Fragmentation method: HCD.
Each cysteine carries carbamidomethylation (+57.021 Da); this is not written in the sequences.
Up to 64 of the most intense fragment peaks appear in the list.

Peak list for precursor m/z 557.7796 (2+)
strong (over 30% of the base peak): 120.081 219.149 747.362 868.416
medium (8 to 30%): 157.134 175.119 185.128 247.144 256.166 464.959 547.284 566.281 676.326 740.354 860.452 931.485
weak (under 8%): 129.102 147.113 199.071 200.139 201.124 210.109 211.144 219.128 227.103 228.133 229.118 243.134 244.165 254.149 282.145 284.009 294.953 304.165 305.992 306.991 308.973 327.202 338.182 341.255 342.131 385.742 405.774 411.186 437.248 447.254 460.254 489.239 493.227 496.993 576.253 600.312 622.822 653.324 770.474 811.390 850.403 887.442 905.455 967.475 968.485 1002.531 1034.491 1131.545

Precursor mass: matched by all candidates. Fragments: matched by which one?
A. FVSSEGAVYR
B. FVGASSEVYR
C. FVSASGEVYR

B, which is FVGASSEVYR.

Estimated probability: 99%
Fragment annotation:
868.416  y8
219.149  a2
120.081  immonium F
740.354  y6
247.144  b2
175.119  y1
304.165  b3
811.390  y7
653.324  y5
437.248  y3
967.475  y9
201.124  EV-CO internal
850.403  y8-H2O
228.133  VGA internal
338.182  y2
229.118  EV internal